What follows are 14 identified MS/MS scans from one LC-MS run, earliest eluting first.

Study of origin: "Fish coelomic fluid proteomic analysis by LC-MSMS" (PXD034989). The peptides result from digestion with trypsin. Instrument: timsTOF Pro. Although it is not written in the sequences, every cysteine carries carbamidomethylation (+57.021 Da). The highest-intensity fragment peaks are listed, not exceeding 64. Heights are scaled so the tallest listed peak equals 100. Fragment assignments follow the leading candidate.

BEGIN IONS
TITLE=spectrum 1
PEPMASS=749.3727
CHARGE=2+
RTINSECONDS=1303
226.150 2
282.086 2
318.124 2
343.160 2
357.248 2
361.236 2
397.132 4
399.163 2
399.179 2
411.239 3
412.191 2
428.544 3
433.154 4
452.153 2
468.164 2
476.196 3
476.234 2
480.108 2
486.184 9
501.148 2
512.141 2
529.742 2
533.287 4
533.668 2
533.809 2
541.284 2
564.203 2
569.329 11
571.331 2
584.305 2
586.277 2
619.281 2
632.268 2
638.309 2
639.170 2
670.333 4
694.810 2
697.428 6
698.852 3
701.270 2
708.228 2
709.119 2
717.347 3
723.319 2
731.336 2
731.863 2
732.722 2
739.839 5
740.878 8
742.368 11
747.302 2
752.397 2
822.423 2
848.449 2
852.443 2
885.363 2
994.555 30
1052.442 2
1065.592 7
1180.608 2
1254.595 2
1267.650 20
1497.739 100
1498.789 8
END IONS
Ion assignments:
318.124	b3
357.248	y3
433.154	b4
486.184	b5-H2O
569.329	y5
619.281	b12-NH3²⁺
638.309	int. PAEKPD
697.428	y6
698.852	y13²⁺
994.555	y9
1065.592	y10
1180.608	y11
1254.595	b12
1267.650	y12
1497.739	precursor
Candidate sequences:
- TESDAPAEKPDLPK 0.99

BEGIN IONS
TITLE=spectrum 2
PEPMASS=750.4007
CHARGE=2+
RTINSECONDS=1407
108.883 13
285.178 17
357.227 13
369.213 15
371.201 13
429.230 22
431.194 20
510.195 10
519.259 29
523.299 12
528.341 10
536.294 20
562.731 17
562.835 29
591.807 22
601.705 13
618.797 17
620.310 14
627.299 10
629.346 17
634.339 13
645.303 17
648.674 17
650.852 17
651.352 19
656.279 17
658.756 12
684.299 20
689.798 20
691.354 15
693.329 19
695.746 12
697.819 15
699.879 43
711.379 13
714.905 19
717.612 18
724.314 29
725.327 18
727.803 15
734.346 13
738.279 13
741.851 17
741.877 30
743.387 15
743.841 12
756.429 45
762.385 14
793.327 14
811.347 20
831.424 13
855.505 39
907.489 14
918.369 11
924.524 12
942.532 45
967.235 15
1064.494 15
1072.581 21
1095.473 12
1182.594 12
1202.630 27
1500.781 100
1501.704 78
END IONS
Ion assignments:
429.230	b4
536.294	y9²⁺
591.807	y10-H2O²⁺
627.299	b6-H2O
645.303	b6
691.354	y12-NH3²⁺
699.879	y12²⁺
741.877	precursor-NH3²⁺
756.429	y6
855.505	y7
924.524	y8-H2O
942.532	y8
1182.594	y10-H2O
Candidate sequences:
- TVVEESVVERPQK 0.90

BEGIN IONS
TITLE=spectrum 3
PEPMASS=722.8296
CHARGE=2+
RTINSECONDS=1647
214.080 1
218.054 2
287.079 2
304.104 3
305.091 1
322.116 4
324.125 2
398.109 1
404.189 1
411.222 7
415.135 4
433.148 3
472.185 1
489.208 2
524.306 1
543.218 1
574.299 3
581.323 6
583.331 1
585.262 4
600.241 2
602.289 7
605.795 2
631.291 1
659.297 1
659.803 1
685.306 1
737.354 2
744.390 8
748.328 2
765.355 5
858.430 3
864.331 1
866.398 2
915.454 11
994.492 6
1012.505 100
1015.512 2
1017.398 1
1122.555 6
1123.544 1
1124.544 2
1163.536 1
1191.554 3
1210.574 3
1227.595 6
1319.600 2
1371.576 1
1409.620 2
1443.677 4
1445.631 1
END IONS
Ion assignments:
287.079	b3-H2O
305.091	b3
411.222	y3
415.135	b4-H2O
433.148	b4
489.208	int. PGNYG
524.306	y4
581.323	y5
602.289	int. PGNYGI
685.306	y12-H2O²⁺
744.390	y6
858.430	y7
864.331	b8
915.454	y8
994.492	y9-H2O
1012.505	y9
1017.398	b10-NH3
1122.555	y10-H2O
1123.544	y10-NH3
1124.544	y10-NH3+i
1210.574	y11-NH3
1227.595	y11
Candidate sequences:
- GCSQPGNYGIYTK 0.99

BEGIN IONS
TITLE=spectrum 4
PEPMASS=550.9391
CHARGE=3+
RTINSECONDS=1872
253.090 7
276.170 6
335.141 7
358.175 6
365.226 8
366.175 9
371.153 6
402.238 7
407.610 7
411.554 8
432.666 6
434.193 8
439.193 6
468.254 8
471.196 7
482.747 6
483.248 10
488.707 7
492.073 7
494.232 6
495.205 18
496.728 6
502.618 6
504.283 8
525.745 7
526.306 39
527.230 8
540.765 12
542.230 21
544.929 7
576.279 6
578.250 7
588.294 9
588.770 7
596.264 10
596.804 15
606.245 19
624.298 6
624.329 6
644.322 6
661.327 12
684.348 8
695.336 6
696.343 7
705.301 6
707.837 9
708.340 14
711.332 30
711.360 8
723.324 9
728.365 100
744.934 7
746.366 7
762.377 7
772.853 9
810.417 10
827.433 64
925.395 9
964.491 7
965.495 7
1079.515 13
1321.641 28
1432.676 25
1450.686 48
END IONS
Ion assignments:
253.090	int. DH
366.175	int. LDH
439.193	int. DHVS
482.747	y8²⁺
526.306	y4
544.929	precursor-H2O³⁺
588.294	y10-NH3²⁺
596.804	y10²⁺
661.327	y11²⁺
711.332	y6-NH3
728.365	y6
827.433	y7
964.491	y8
965.495	y8+i
1079.515	y9
1321.641	y11
1432.676	y12-H2O
1450.686	y12
Candidate sequences:
- TVEELDHVSDTHLR 0.99

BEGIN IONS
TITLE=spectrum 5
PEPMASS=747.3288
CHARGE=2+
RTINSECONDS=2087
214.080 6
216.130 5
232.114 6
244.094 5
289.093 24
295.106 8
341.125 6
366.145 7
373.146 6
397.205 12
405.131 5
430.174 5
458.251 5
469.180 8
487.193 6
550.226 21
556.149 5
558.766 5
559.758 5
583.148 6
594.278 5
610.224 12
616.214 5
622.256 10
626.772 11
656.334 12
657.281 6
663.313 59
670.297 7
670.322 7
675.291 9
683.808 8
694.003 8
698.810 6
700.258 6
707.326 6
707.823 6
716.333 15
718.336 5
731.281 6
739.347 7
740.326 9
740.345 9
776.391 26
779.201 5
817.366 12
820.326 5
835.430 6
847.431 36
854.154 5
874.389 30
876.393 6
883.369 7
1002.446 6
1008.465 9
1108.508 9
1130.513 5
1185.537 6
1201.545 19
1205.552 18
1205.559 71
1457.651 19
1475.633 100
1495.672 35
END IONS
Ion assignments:
289.093	b2
430.174	int. PTCA
469.180	b4-H2O
487.193	b4
550.226	y4
594.278	y10-H2O²⁺
663.313	y5
700.258	b6-H2O
776.391	y6
847.431	y7
1108.508	y9
1205.559	y10
Candidate sequences:
- QCPTCALLCDQK 0.99

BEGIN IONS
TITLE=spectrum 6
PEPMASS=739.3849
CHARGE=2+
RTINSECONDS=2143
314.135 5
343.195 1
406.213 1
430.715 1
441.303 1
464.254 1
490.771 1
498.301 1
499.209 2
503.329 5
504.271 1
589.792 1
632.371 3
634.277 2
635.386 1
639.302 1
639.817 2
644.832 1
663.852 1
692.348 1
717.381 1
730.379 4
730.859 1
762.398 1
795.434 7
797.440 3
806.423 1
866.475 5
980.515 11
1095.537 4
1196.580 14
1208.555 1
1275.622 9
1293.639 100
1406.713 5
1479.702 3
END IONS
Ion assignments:
314.135	int. PTD
503.329	y4
589.792	y10-H2O²⁺
632.371	y5
730.379	precursor-H2O²⁺
795.434	y6
866.475	y7
980.515	y8
1095.537	y9
1196.580	y10
1275.622	y11-H2O
1293.639	y11
1406.713	y12
Candidate sequences:
- ALPTDNAYESLKR 0.99

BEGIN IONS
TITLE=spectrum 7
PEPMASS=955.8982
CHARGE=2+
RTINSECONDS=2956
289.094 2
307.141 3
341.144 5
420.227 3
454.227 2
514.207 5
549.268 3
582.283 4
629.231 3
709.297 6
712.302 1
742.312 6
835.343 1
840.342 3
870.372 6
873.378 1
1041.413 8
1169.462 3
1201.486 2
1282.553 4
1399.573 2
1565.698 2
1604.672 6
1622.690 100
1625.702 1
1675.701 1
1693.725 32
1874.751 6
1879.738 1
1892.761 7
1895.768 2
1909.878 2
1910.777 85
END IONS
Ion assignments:
289.094	b3
307.141	y2
341.144	int. PGAD
420.227	y3
454.227	int. PGADL
514.207	b6
549.268	y4
582.283	int. PGADLQ
629.231	b7
709.297	y5
742.312	b8
840.342	y6
870.372	b9
1041.413	y8
1169.462	y9
1282.553	y10
1622.690	y14
1675.701	y15-H2O
1693.725	y15
1910.777	precursor
Candidate sequences:
- GCAPGADLQSNMCELCK 0.99

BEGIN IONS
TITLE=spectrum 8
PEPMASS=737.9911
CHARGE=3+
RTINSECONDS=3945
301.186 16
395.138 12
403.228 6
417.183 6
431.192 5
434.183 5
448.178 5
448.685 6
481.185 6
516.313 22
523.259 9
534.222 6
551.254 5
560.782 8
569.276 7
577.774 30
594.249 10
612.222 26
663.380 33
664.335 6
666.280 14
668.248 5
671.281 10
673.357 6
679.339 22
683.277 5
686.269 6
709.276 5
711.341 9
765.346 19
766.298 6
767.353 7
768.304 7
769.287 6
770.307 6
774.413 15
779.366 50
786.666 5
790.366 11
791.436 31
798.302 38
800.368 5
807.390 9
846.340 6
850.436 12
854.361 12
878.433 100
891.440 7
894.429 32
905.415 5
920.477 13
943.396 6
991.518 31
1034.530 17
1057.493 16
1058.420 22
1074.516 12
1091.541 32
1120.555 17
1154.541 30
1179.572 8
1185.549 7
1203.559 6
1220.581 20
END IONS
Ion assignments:
301.186	y3
448.178	b7²⁺
481.185	b4
577.774	y10²⁺
612.222	b5
679.339	y6
683.277	int. PHMMW
770.307	a6
790.366	y7-NH3
798.302	b6
807.390	y7
894.429	y8
1057.493	y9
1058.420	b8
1154.541	y10
Candidate sequences:
- DPHMMWPYPYSQSQYPGK 0.99
Probable second peptide in the scan: LGEHNIDVLEGNEQFINAAK, charge 3, m/z 737.70; its peaks: y4 403.228, y5 516.313, b5 551.254, y6 663.380, b6 664.335, b7 779.366, y7 791.436, b8 878.433, y8 920.477, b9 991.518, y10 1091.541, b10 1120.555, y11 1220.581

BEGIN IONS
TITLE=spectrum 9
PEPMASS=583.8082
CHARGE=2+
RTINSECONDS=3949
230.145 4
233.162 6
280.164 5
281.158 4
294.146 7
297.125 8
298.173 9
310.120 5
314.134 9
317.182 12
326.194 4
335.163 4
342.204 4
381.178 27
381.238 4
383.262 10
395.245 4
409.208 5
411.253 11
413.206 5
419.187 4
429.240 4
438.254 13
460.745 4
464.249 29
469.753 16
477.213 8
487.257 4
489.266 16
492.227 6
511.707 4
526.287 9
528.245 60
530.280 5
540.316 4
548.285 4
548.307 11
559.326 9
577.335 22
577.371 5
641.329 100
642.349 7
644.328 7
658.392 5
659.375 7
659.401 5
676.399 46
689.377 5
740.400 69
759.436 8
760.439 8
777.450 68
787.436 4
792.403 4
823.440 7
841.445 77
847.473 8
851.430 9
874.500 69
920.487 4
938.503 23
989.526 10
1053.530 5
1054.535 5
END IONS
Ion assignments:
294.146	y2
298.173	a3
314.134	int. DPT
317.182	y3-CH4SO
381.178	y3
409.208	b4-H2O
460.745	y8-H2O²⁺
464.249	y4-CH4SO
469.753	y8²⁺
526.287	b5
528.245	y4
577.335	y5-CH4SO
641.329	y5
676.399	y6-CH4SO
740.400	y6
777.450	y7-CH4SO
823.440	y7-H2O
841.445	y7
874.500	y8-CH4SO
920.487	y8-H2O
938.503	y8
989.526	y9-CH4SO
1053.530	y9
1054.535	y9+i
Candidate sequences:
- IDPTVLFSM(+15.99)K 0.99

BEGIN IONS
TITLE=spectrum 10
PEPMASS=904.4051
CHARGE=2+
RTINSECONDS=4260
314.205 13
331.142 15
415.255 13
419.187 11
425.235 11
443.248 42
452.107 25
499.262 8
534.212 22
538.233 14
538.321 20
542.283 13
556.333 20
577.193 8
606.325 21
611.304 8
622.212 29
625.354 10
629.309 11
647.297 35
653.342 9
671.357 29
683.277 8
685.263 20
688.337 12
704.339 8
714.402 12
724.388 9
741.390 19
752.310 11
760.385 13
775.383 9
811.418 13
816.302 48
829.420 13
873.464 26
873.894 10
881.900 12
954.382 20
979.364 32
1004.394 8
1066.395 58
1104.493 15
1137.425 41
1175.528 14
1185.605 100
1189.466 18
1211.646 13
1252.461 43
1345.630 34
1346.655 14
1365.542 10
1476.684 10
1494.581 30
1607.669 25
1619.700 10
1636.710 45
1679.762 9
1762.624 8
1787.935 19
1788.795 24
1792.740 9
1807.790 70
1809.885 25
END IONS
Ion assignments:
314.205	b3
415.255	a4
425.235	b4-H2O
443.248	b4
538.233	y4
538.321	b5-H2O
556.333	b5
653.342	b6-H2O
671.357	b6
683.277	y11²⁺
685.263	y5
724.388	b7-H2O
811.418	b8-H2O
816.302	y6
829.420	b8
979.364	y7
1066.395	y8
1137.425	y9
1252.461	y10
1365.542	y11
1494.581	y12
1607.669	y13
1807.790	precursor
Candidate sequences:
- SLLELDASYMM(+15.99)EM(+15.99)SR 0.85
Probable second peptide in the scan: AVCMCPSQLLLDEDR, charge 2, m/z 903.91; its peaks: b3 331.142, y3 419.187, y4 534.212, b5 622.212, y5 647.297, y6 760.385, y7 873.464, y10 1185.605, y11 1345.630, y12 1476.684, y13 1636.710

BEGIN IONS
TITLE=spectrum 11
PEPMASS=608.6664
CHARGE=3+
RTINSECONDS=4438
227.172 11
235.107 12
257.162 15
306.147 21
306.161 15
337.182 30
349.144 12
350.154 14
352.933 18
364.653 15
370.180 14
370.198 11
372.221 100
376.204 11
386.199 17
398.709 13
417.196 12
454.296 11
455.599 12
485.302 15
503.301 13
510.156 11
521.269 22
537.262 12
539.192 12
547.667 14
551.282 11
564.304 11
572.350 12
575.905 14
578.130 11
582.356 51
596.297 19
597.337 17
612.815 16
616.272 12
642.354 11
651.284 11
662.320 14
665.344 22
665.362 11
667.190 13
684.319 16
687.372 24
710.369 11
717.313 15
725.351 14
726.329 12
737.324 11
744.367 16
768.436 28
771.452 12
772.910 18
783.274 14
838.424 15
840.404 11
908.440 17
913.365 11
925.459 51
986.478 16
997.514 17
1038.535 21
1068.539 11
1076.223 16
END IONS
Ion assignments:
257.162	b2
372.221	y3
376.204	y6-NH3²⁺
386.199	b3
485.302	y4
582.356	y5
596.297	b5-H2O
597.337	y10-NH3²⁺
612.815	b10-H2O²⁺
725.351	b6-H2O
726.329	b6-NH3
768.436	y6
838.424	b7-H2O
925.459	b8-H2O
1038.535	b9-H2O
Candidate sequences:
- QKELDEISLWPLPQK 0.90

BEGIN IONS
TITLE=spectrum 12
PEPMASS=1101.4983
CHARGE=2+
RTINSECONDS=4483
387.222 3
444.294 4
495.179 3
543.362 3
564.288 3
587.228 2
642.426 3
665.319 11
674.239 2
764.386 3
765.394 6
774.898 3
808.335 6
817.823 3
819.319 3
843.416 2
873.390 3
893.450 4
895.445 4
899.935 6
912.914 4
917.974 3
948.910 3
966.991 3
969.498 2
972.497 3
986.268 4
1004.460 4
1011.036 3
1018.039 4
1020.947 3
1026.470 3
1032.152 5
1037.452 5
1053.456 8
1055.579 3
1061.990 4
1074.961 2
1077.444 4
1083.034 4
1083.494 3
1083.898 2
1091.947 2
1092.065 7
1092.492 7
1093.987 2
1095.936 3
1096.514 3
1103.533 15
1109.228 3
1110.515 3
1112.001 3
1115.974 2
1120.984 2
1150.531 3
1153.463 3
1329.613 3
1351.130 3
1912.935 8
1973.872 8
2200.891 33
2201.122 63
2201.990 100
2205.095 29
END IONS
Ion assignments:
387.222	y4-NH3
564.288	y5
665.319	y6
764.386	y7
873.390	b8
893.450	y8
1053.456	y9
1092.492	precursor-H2O²⁺
1329.613	y11
1973.872	y17
2201.990	precursor
Candidate sequences:
- VELEDEGTYLCEVTCGSIK 0.90

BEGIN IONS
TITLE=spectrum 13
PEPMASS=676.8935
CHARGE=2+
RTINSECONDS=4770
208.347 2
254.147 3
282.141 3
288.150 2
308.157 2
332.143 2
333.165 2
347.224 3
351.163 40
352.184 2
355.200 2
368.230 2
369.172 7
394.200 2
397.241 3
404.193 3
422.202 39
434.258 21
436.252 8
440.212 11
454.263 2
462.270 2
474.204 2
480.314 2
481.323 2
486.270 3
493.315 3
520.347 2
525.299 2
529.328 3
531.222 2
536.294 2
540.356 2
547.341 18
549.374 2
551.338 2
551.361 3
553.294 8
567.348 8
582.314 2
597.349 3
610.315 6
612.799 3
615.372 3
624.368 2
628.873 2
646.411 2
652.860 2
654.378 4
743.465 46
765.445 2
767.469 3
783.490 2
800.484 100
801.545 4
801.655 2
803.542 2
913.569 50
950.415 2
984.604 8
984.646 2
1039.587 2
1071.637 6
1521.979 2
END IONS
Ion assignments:
254.147	a3
282.141	b3
347.224	y3
351.163	b4-H2O
369.172	b4
397.241	int. PVIS
422.202	b5-H2O
434.258	y4
440.212	b5
525.299	a6
529.328	y5-H2O
547.341	y5
553.294	b6
610.315	b7
646.411	y6
743.465	y7
800.484	y8
913.569	y9
984.604	y10
1071.637	y11
Candidate sequences:
- (-17.03)-QAVSALGPVISISK 0.99

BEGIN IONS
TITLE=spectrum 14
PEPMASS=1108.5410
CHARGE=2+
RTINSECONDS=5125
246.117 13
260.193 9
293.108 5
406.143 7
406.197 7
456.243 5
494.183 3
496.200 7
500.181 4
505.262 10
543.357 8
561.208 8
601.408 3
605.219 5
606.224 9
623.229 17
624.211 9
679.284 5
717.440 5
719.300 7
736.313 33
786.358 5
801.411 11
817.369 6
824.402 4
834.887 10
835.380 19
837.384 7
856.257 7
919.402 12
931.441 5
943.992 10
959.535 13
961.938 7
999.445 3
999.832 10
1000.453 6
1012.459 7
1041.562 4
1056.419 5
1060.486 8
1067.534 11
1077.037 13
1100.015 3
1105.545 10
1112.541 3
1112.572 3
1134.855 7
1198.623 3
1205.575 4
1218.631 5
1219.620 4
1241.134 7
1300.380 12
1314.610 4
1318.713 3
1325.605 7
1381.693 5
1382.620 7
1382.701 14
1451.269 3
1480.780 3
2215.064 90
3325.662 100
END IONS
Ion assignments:
260.193	y2
494.183	b5
605.219	b6-H2O
623.229	b6
736.313	b7
817.369	b8-H2O
835.380	b8
1100.015	precursor-NH3²⁺
1105.545	y9
1218.631	y10
1381.693	y11
1480.780	y12
Candidate sequences:
- SGGEYELVYIM(+15.99)NEDILNLK 0.90